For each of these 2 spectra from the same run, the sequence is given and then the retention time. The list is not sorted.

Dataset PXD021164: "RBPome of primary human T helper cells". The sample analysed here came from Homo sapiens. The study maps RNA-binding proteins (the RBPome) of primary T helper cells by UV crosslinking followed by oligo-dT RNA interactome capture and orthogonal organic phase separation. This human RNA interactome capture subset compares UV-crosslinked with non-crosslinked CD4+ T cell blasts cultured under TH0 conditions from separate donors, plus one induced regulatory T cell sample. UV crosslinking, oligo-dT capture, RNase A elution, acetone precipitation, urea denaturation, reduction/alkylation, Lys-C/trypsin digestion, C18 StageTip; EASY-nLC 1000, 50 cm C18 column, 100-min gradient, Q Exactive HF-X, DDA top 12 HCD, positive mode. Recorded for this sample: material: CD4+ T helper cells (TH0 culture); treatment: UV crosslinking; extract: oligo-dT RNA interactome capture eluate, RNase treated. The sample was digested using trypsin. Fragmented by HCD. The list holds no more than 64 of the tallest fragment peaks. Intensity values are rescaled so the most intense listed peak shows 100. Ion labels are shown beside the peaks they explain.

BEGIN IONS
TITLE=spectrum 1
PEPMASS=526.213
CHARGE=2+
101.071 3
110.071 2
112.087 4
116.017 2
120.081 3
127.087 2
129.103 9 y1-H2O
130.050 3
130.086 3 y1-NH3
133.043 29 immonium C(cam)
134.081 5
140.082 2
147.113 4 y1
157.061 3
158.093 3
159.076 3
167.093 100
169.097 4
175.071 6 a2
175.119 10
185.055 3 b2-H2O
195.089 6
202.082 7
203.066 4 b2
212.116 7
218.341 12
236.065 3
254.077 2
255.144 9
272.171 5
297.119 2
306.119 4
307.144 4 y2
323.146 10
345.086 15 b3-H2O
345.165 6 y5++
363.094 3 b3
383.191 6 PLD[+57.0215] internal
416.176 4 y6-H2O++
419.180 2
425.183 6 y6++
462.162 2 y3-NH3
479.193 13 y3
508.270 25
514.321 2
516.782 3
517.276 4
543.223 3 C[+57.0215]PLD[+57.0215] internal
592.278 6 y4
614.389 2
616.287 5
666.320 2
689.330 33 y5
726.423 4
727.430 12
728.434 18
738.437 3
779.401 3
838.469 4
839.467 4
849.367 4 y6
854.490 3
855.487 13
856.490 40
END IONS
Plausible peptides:
- DSC[+57.0215]PLD[+57.0215]C[+57.0215]K (90%)
Eluted at 35.5 min

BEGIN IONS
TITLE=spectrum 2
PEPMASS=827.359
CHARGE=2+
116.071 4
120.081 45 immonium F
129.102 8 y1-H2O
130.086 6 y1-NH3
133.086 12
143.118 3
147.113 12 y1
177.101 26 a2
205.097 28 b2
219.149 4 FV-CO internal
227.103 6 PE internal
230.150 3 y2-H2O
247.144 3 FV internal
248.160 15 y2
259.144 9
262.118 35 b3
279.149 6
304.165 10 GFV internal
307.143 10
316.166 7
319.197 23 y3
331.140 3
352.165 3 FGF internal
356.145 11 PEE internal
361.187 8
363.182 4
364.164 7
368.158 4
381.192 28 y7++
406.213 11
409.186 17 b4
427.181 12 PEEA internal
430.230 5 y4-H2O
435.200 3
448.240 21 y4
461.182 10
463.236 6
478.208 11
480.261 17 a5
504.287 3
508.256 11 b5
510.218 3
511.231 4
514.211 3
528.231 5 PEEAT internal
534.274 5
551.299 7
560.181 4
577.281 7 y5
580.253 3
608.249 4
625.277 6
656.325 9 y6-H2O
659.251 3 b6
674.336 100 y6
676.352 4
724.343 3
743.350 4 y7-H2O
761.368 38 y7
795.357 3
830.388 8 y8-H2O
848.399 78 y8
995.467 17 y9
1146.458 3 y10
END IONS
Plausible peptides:
- GFGFVC[+47.9847]FSSPEEATK (90%)
Eluted at 106.4 min